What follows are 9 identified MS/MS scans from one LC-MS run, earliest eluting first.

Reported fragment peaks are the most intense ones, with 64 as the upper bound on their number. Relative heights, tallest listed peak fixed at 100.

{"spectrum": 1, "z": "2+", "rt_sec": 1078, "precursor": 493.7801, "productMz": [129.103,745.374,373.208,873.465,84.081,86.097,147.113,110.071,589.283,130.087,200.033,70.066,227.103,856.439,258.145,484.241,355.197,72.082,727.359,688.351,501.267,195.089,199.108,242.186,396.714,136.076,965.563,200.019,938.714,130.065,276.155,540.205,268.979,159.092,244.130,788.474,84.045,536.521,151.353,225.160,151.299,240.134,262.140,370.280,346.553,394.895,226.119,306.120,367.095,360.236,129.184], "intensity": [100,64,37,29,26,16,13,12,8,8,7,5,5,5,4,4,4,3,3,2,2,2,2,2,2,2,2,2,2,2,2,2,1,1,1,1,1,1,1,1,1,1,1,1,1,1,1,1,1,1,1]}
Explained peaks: {"immonium P": 70.07, "immonium V": 72.08, "immonium E-H2O": 84.05, "immonium K-NH3": 84.08, "immonium L/I": 86.10, "y1-H2O": 129.10, "y1-NH3": 130.09, "y1": 147.11, "internal EP-CO": 199.11, "b2-NH3": 225.16, "internal GVS-H2O": 226.12, "internal EP": 227.10, "b2": 242.19, "internal GVS": 244.13, "y2-H2O": 258.15, "y2": 276.16, "y3-H2O": 355.20, "y3": 373.21, "y4-H2O": 484.24, "y5": 589.28, "y6": 688.35, "y7-H2O": 727.36, "y7": 745.37, "y8-NH3": 856.44, "y8": 873.47}
Best candidate: LKGVSEPEK (confident, 99%)
Molecular formula: C43H75N11O15; Share of listed intensity explained: 87%; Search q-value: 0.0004

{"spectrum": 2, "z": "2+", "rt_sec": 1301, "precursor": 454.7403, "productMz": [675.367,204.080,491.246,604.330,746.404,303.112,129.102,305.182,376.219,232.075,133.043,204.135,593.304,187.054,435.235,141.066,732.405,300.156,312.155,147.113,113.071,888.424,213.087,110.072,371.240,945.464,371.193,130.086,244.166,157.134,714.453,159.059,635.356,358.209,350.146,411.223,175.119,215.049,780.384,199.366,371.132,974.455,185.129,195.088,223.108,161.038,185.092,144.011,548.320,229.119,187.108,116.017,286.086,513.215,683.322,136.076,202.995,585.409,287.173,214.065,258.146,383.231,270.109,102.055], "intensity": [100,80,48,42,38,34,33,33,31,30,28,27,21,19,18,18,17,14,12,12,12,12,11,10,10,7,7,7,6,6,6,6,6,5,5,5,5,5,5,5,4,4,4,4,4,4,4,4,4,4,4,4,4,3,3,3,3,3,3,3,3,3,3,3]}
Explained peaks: {"immonium E": 102.06, "y1-H2O": 129.10, "y1-NH3": 130.09, "y1": 147.11, "y2-H2O": 258.15, "b3-H2O": 371.24, "y6": 780.38}
Best candidate: KFLEDEK (probable, 90%)
Molecular formula: C41H65N9O14; Share of listed intensity explained: 8%; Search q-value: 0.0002
Looks chimeric with: C[Carbamidomethyl]AALDATGK, charge 2, m/z 453.72; its peaks: y2 204.14, b2 232.08, b3 303.11, y3 305.18, y4 376.22, y5 491.25, y6 604.33, y7 675.37, y8 746.40

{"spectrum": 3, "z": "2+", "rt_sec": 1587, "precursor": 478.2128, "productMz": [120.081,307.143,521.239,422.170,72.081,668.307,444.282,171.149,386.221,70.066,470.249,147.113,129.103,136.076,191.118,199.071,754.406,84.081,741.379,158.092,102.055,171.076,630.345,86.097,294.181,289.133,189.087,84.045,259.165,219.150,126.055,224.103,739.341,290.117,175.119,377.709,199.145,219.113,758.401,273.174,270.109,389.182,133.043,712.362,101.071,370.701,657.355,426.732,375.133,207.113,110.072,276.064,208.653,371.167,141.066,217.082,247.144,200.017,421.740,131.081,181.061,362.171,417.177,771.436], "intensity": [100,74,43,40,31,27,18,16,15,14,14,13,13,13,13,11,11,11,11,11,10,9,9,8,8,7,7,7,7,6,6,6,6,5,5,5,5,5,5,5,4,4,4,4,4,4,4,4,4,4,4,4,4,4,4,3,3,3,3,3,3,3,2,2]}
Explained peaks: {"immonium V": 72.08, "immonium E-H2O": 84.05, "immonium K-NH3": 84.08, "a1": 102.06, "immonium F": 120.08, "y1-H2O": 129.10, "immonium C(cam)": 133.04, "y1": 147.11, "a2": 189.09, "internal AF-CO": 191.12, "b2-H2O": 199.07, "b2": 217.08, "internal AF": 219.11, "internal FV-CO": 219.15, "internal FV": 247.14, "b3-H2O": 270.11, "internal DC[Carbamidomethyl]": 276.06, "y2-H2O": 289.13, "y2-NH3": 290.12, "y2": 307.14, "internal FVD": 362.17, "internal VDC[Carbamidomethyl]": 375.13, "b4-H2O": 417.18, "y3": 422.17, "y4": 521.24, "y5": 668.31, "y6": 739.34}
Best candidate: ESAFVDC[Carbamidomethyl]K (confident, 99%)
Molecular formula: C40H62N10O15S; Share of listed intensity explained: 64%; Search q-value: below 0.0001

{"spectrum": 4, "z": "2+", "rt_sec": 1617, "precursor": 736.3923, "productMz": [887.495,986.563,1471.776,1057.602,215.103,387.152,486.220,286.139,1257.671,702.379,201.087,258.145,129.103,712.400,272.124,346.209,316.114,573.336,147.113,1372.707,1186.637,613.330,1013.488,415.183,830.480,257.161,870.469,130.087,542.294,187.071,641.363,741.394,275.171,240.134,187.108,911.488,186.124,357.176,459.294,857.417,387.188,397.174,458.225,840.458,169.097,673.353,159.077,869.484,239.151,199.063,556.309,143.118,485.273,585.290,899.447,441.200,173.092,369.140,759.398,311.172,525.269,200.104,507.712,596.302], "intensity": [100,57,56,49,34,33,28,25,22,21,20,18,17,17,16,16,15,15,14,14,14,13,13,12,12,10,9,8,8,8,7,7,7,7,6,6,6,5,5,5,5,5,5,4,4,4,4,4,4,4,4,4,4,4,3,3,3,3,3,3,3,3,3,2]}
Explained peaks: {"y1-H2O": 129.10, "y1-NH3": 130.09, "y1": 147.11, "internal DA-CO": 159.08, "internal AE-CO": 173.09, "internal GK": 186.12, "internal DA": 187.07, "a2": 187.11, "internal AQ": 200.10, "internal AE": 201.09, "b2": 215.10, "y2-H2O": 257.16, "a3": 258.15, "internal AEA": 272.12, "y2": 275.17, "b3": 286.14, "internal DAE": 316.11, "y3": 346.21, "internal ENI": 357.18, "internal DAEA": 387.15, "a4": 387.19, "b4-H2O": 397.17, "b4": 415.18, "a5": 458.23, "y4": 459.29, "y9-NH3 2+": 485.27, "b5": 486.22, "y5-NH3": 556.31, "y5": 573.34, "b6": 585.29, "y6": 702.38, "y7": 830.48, "y8-H2O": 869.48, "y8-NH3": 870.47, "y8": 887.50, "b9": 899.45, "y9": 986.56, "b10": 1013.49, "y10": 1057.60, "y11": 1186.64, "y12": 1257.67, "y13": 1372.71, "precursor": 1471.78}
Best candidate: VDAEAVGKENIAQK (confident, 99%)
Molecular formula: C62H106N18O23; Share of listed intensity explained: 86%; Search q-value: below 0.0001

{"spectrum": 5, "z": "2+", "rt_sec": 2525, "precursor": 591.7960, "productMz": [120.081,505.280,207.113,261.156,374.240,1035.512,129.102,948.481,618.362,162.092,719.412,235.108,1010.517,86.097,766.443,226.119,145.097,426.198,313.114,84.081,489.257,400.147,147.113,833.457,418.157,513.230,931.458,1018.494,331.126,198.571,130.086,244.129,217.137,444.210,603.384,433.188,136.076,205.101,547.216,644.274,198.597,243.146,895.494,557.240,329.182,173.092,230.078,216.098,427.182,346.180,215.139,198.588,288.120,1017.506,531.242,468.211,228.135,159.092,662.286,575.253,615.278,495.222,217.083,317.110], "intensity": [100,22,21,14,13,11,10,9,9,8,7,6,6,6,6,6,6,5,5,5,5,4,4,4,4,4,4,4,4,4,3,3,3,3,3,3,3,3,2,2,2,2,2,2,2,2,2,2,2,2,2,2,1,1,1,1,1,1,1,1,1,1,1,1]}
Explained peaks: {"immonium K-NH3": 84.08, "immonium L/I": 86.10, "immonium F": 120.08, "y1-H2O": 129.10, "y1-NH3": 130.09, "y1": 147.11, "a2": 207.11, "internal TI": 215.14, "internal NT": 216.10, "internal LN": 228.14, "internal DN": 230.08, "b2": 235.11, "y2-H2O": 243.15, "y2-NH3": 244.13, "y2": 261.16, "internal DNT-H2O": 313.11, "internal SDN": 317.11, "internal NTI": 329.18, "internal DNT": 331.13, "internal TIM": 346.18, "y3": 374.24, "internal SDNT": 418.16, "internal DNTI": 444.21, "y4": 505.28, "b5-H2O": 547.22, "y5": 618.36, "y6": 719.41, "y7": 833.46, "y8-NH3": 931.46, "y8": 948.48, "y9-H2O": 1017.51, "y9-NH3": 1018.49, "y9": 1035.51}
Best candidate: FSDNTIMLNK (confident, 99%)
Molecular formula: C51H83N13O17S; Share of listed intensity explained: 76%; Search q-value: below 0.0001
Looks chimeric with: TADEYTTIIR, charge 2, m/z 591.80; its peaks: b2 173.09, b3 288.12, y5 603.38, y6 766.44, y7 895.49, y8 1010.52

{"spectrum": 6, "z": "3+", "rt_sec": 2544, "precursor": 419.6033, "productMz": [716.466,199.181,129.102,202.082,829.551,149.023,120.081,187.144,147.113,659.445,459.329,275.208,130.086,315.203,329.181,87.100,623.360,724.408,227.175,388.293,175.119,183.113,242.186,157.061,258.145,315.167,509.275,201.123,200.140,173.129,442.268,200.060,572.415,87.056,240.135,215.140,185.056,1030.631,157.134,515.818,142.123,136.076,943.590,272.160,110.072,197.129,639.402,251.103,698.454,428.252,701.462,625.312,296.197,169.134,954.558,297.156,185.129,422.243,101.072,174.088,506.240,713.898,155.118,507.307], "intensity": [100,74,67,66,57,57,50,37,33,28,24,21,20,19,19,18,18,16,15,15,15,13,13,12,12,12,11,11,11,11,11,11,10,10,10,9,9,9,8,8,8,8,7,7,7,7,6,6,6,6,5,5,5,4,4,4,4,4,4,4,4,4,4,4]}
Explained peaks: {"immonium N": 87.06, "y1-H2O": 129.10, "y1-NH3": 130.09, "y1": 147.11, "internal LA-CO": 157.13, "internal IS-CO": 173.13, "internal SN-CO": 174.09, "internal IS-H2O": 183.11, "internal LA": 185.13, "a2": 199.18, "internal IS": 201.12, "internal SN": 202.08, "b2": 227.18, "internal LGS-H2O": 240.14, "internal LK": 242.19, "internal LGS": 258.15, "internal SLA": 272.16, "y2": 275.21, "b3-H2O": 296.20, "internal ISN-H2O": 297.16, "internal ISN": 315.17, "y9 3+": 315.20, "internal GSLA": 329.18, "y3": 388.29, "b4": 428.25, "y4": 459.33, "y10-NH3 2+": 507.31, "y10 2+": 515.82, "y5": 572.42, "y6": 659.45, "y7-H2O": 698.45, "y7": 716.47, "y8": 829.55, "y9": 943.59, "y10": 1030.63}
Best candidate: IISNLGSLALKK (confident, 99%)
Molecular formula: C57H105N15O16; Share of listed intensity explained: 67%; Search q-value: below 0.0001

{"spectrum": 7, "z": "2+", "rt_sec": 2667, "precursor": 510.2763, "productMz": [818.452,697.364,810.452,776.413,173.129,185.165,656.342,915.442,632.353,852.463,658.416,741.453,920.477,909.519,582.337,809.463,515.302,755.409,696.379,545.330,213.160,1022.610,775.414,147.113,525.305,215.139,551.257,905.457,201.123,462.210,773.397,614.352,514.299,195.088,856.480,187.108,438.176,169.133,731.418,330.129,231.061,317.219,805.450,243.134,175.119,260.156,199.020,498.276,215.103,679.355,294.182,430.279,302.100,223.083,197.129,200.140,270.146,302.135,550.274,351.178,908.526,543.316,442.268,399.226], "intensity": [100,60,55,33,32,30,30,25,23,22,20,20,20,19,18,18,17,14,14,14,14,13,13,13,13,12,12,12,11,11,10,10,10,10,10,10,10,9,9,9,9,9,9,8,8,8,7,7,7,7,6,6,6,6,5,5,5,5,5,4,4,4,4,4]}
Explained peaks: {"y1": 147.11, "a2": 187.11, "b2": 215.10, "y3": 317.22, "y5": 545.33, "y6": 658.42, "y7-CH4SO": 741.45, "y7": 805.45, "y8-CH4SO": 856.48, "y8": 920.48}
Best candidate: VDM[Oxidation]IIDGLK (probable, 90%)
Molecular formula: C44H78N10O15S; Share of listed intensity explained: 14%; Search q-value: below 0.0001

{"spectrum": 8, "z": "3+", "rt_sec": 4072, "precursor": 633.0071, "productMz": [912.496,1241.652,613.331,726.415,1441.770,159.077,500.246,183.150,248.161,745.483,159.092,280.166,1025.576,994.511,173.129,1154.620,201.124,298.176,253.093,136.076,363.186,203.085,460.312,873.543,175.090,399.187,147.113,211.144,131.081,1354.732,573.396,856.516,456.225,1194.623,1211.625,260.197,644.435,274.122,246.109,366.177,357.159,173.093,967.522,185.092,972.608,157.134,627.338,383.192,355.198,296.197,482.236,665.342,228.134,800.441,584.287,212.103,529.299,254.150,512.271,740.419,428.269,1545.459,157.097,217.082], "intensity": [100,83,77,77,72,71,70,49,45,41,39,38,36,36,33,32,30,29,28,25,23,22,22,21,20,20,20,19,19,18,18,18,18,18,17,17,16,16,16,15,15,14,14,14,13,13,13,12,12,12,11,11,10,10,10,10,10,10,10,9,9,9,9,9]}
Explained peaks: {"a2": 131.08, "y1": 147.11, "internal SP-CO": 157.10, "b2": 159.08, "immonium W": 159.09, "y3-H2O 2+": 173.09, "internal LS-CO": 173.13, "internal PL-CO": 183.15, "internal SP": 185.09, "internal LS": 201.12, "internal PL": 211.14, "internal SE": 217.08, "b3": 246.11, "y2": 248.16, "internal HD": 253.09, "internal SPL-H2O": 280.17, "internal SPL": 298.18, "y6-NH3 2+": 355.20, "y3": 363.19, "internal LHD": 366.18, "y4-H2O": 482.24, "y4": 500.25, "y5": 613.33, "precursor-NH3 3+": 627.34, "y6": 726.42, "y7": 912.50, "y8": 1025.58, "y9": 1154.62, "y10": 1241.65, "y11": 1354.73, "y12": 1441.77}
Best candidate: TGSPLSLSELWLLHDTK (confident, 99%)
Molecular formula: C86H137N21O27; Share of listed intensity explained: 68%; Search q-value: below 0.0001
Looks chimeric with: MAATVAQKPGLMGQTAVQTAISILK, charge 4, m/z 632.85; its peaks: b2 203.09, y2 260.20, b3 274.12, y4 460.31, y5 573.40, y6 644.44, y7 745.48, y8 873.54, y9 972.61

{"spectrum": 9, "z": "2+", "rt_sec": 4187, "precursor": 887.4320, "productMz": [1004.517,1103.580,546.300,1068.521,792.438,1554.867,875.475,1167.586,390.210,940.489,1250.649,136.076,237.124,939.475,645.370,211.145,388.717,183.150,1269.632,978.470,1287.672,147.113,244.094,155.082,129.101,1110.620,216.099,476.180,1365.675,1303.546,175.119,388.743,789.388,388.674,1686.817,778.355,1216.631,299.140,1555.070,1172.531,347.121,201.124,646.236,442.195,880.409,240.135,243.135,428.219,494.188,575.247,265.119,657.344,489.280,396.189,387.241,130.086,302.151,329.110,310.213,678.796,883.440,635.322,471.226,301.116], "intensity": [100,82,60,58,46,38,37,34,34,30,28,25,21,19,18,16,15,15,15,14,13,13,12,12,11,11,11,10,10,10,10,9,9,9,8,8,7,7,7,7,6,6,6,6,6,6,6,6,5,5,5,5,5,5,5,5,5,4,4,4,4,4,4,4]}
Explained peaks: {"y1": 175.12, "b2": 201.12, "internal GAS": 216.10, "b3-H2O": 240.14, "internal SGSD": 347.12, "y4": 390.21, "b5-H2O": 442.20, "y5": 489.28, "y6": 546.30, "y7": 645.37, "y8": 792.44, "y9-CH4SO": 875.48, "y9": 939.48, "y10-CH4SO": 1004.52, "y10": 1068.52, "y11-CH4SO": 1103.58, "y11": 1167.59, "y12-CH4SO": 1250.65, "y13-CH4SO": 1365.68}
Best candidate: ISGSDFVEM[Oxidation]FVGVGASR (confident, 99%)
Molecular formula: C77H120N20O26S; Share of listed intensity explained: 57%; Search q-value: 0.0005

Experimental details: Experimental condition: organism: Treponema phagedenis; material: cell pellet. The protein sample was treated with trypsin for digestion. Instrument of acquisition: Q Exactive.